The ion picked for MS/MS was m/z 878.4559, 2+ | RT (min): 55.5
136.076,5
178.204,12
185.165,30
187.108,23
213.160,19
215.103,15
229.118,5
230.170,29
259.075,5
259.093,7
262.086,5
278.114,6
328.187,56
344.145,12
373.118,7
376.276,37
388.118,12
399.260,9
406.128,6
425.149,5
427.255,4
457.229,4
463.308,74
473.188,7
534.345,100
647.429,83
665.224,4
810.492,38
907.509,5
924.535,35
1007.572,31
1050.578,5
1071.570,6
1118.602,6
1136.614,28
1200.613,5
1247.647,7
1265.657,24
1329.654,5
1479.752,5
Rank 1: LVDVEEM[+15.9949]NYLASK[+229.1629]
Chance of being right: 99%
Precursor mass error: +0.5 ppm | Bond coverage: 11 of 12 | Species: Mus musculus | Neutral mass: 1754.897 Da
What each peak is: 136.076 [imm Y], 185.165 [a2+], 187.108 [internal VD-CO], 213.160 [b2+], 215.103 [internal VD], 229.118 [internal VE], 230.170 [intact tag], 259.093 [internal EE], 262.086 [internal M[+15.9949]N], 278.114 [internal NY], 328.187 [b3+], 344.145 [internal DVE], 376.276 [y1+], 388.118 [internal EEM[+15.9949]-H2O], 399.260 [a4+], 406.128 [internal EEM[+15.9949]], 425.149 [internal M[+15.9949]NY], 427.255 [b4+], 463.308 [y2+], 473.188 [internal DVEE], 534.345 [y3+], 647.429 [y4+], 810.492 [y5+], 907.509 [y6-NH3+], 924.535 [y6+], 1007.572 [y7-CH4SO+], 1071.570 [y7+], 1136.614 [y8-CH4SO+], 1200.613 [y8+], 1265.657 [y9-CH4SO+], 1329.654 [y9+], 1479.752 [y11-CH4SO+]

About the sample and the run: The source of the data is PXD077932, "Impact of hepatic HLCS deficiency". Sample from Mus musculus. Conditions of this sample: run type: fraction series; material: liver; genotype: Hlcs floxed; time: 24 h fasted; tmt mix: eGFP-injected control and iCre-injected Hlcs liver knockout; fraction: 19. Protein cleavage by trypsin. The spectra come from Orbitrap Fusion Lumos, and fragmentation was by HCD.